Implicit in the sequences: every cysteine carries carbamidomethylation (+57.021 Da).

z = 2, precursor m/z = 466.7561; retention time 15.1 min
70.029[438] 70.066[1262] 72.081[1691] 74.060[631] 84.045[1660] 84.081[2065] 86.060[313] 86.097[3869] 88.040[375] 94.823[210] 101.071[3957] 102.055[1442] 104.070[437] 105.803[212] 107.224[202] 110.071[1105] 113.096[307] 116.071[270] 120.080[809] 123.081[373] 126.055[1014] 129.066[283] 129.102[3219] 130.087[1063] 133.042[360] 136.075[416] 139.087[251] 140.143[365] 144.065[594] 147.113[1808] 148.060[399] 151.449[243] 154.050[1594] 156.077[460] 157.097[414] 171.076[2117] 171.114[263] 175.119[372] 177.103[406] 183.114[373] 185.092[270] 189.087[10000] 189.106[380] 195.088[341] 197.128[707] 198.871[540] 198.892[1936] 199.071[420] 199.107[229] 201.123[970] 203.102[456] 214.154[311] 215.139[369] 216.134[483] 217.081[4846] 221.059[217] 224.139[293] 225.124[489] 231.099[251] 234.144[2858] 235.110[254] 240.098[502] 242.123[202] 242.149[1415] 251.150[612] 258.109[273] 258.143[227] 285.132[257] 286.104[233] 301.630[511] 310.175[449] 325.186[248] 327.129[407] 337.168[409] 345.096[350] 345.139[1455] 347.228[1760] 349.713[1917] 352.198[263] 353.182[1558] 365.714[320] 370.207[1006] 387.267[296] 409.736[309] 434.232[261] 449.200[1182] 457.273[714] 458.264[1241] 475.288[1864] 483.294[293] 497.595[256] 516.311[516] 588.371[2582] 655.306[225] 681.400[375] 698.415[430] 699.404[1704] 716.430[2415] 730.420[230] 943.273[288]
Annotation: 147.113 (y1 +K), 234.144 (y2 +S), 347.228 (y3 +I), 475.288 (y4 +Q), 588.371 (y5 +I), 716.430 (y6 +Q), 217.081 (b2 +SE), 345.139 (b3 +Q), 129.102 (y1-18), 130.087 (y1-17), 216.134 (y2-18), 457.273 (y4-18), 458.264 (y4-17), 698.415 (y6-18), 699.404 (y6-17), 349.713 (y6-18^2+), 199.071 (b2-18), 327.129 (b3-18), 189.087 (a2), 183.114 (int IS-18), 201.123 (int IS), 214.154 (int QI-28), 240.098 (int EQ-18), 242.149 (int QI), 258.109 (int EQ), 370.207 (int QIQ), 483.294 (int QIQI), 84.045 (Imm-E-18), 84.081 (Imm-K-17), 86.097 (Imm-L/I), 101.071 (Imm-Q), 102.055 (Imm-E)
Proposed sequence: SEQIQISK
Reliability: 99%
Other contenders: none
Elemental formula: C39H69N11O15
Bond coverage: 6 of 7
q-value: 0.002
Species: Mus musculus
Observed mass: 931.498 Da
Peptide ends: one end was not made by the enzyme
Residues whose order the peaks leave open: S1-E2

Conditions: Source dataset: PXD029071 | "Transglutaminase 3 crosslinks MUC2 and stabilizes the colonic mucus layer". The sample under study is from Mus musculus. Sample details: strain: C57BL/6N; material: colonic mucus, MUC2 gel band; genotype: wild type. Proteolysis: trypsin. Fragmentation: HCD; instrument: Q Exactive HF.